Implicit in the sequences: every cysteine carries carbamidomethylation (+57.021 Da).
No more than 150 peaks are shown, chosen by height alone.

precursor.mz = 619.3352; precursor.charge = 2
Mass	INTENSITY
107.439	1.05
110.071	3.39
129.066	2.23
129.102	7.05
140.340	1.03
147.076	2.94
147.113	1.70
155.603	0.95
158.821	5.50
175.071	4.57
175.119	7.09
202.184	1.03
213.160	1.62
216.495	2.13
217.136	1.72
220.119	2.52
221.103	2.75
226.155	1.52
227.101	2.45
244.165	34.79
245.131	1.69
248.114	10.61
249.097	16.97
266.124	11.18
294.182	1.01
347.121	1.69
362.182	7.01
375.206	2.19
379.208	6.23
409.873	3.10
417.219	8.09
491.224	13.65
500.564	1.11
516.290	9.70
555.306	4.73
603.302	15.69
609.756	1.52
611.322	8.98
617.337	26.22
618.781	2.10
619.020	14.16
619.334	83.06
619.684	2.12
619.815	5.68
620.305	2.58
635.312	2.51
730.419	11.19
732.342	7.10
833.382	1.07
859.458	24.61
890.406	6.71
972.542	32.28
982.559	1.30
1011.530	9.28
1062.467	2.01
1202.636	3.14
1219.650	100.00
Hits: {"QHLEITGGQVR": "secure"}
Elemental formula: C52H88N18O17 | Monoisotopic mass: 1236.6575 Da | Error: -1.3 ppm | Share of listed intensity explained: 49% | Cleavages seen: 7 of 10 | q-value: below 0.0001 | Source protein: Glutamine--tRNA ligase (QARS1, P47897) | Residues: 255-265 | Taxon: Homo sapiens | Neutral mass: 1236.656 Da | Residues the ladder does not order: G7-V10
Matched peaks: imm H = 110.071 | y1 = 175.119 | b2-H2O = 248.114 | b2-NH3 = 249.097 | b2 = 266.124 | b3-NH3 = 362.182 | b3 = 379.208 | b4-NH3 = 491.224 | y5 = 516.290 | y10++ = 555.306 | y6 = 617.337 | parent++ = 619.334 | y7 = 730.419 | y8 = 859.458 | y9 = 972.542

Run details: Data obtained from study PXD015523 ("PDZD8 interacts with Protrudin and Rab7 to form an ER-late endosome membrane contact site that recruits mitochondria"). Source organism: Homo sapiens. Proteolysis: trypsin. Analysis was carried out on Q Exactive Plus. Processing: isotope clusters collapsed and converted to charge 1; other peaks left as measured.